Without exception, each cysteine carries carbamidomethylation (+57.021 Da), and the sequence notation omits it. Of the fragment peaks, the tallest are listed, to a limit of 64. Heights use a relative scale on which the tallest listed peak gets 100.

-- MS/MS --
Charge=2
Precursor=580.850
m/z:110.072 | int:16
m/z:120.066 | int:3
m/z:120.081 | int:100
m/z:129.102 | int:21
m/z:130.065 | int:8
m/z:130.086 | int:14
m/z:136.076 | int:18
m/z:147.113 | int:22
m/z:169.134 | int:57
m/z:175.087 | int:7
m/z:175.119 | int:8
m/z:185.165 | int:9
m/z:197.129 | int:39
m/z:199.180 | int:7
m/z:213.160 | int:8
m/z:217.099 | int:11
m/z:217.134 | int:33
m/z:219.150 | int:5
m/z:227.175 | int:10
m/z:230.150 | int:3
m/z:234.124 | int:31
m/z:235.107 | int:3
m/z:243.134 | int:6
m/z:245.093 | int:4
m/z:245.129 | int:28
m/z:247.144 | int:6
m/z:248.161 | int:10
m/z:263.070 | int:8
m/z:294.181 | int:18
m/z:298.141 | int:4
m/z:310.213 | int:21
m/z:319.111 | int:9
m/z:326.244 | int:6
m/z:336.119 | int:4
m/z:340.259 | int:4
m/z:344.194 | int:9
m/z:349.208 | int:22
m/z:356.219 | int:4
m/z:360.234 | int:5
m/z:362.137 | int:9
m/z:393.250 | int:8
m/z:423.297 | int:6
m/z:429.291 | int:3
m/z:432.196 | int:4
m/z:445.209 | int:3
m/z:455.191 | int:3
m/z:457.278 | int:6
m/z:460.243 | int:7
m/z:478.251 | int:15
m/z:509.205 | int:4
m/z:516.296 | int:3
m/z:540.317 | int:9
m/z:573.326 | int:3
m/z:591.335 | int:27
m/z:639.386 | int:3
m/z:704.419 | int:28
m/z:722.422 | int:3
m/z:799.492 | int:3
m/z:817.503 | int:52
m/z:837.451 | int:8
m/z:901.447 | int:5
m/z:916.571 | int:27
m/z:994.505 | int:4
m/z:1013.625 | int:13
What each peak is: y1 +K at 147.113 | y2 +T at 248.161 | y3 +T at 349.208 | y4 +E at 478.251 | y5 +L at 591.335 | y6 +I at 704.419 | y7 +L at 817.503 | y8 +V at 916.571 | y9 +P at 1013.625 | b2 +FP at 245.129 | b3 +V at 344.194 | b4 +L at 457.278 | y1-H2O at 129.102 | y1-NH3 at 130.086 | y2-H2O at 230.150 | y4-H2O at 460.243 | y5-H2O at 573.326 | y7-H2O at 799.492 | a2 at 217.134 | int(PV-CO) at 169.134 | int(VL-CO) at 185.165 | int(PV) at 197.129 | int(LI-CO) at 199.180 | int(VL) at 213.160 | int(LI) at 227.175 | int(LE) at 243.134 | int(PVL) at 310.213 | int(VLI) at 326.244 | int(LIL) at 340.259 | int(ILE) at 356.219 | int(PVLI) at 423.297 | imm. F at 120.081
Sequence: FPVLILETTK, 99%
Matched intensity: 72%
Bonds covered: 9 of 9
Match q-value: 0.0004
Neutral mass: 1159.685 Da
Stretches of unproven order: none

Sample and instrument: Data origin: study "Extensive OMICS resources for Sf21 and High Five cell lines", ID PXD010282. The study's record names Spodoptera frugiperda and Trichoplusia ni. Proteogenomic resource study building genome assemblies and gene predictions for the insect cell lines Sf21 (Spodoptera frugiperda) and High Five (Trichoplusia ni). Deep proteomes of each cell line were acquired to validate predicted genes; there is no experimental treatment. The sample: strain: Sf21; material: cells; extract: tryptic peptides, high pH reversed-phase prefractionated; method: MaxQuant Andromeda peak list, HCD FTMS. Protease: trypsin. The peak lists were processed by MaxQuant, which moves fragments of known charge to their 1+ m/z.